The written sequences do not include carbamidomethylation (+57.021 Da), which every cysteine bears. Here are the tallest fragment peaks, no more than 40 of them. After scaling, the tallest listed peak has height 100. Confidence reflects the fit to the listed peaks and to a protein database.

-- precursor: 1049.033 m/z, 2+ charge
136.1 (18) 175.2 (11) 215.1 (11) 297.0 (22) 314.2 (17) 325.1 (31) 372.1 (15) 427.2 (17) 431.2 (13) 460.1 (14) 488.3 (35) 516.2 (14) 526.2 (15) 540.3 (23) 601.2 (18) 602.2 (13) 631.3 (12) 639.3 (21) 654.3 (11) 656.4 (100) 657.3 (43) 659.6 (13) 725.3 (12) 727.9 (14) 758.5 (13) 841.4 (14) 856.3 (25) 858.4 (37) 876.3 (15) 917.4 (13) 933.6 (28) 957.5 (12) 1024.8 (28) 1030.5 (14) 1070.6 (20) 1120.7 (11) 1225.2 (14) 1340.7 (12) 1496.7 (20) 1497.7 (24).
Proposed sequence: (-17.03)-QNVYLPSEILVSDPQQQR (very high)
Chemical formula: C92H145N25O31; Intensity explained: 56%; Cleavages seen: 9 of 17; Protein: Pyrroline-5-carboxylate reductase (proC, Q10V93); Protein positions: 25-42; Species: Trichodesmium erythraeum; Observed mass: 2096.051 Da; Order not fixed by the main ion series: Q1-V3, P6-I9, S12-D13, P14-Q15
Explained peaks: 136.1 (imm(Y)) | 175.2 (y1) | 297.0 (a3) | 325.1 (b3) | 431.2 (y3) | 460.1 (a4) | 488.3 (b4) | 601.2 (b5) | 639.3 (y5-NH3) | 656.4 (y5) | 657.3 (y5 13C) | 841.4 (y7-NH3) | 858.4 (y7) | 957.5 (y8) | 1070.6 (y9) | 1496.7 (y13) | 1497.7 (y13 13C)

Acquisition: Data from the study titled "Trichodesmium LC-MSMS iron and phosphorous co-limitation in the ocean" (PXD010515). The sample was taken from Trichodesmium erythraeum IMS101. Recorded for this sample: strain: IMS101. Protease for the digest: trypsin. Tandem mass spectra were obtained on Orbitrap Fusion. Fragment m/z values are accurate only to about 0.5.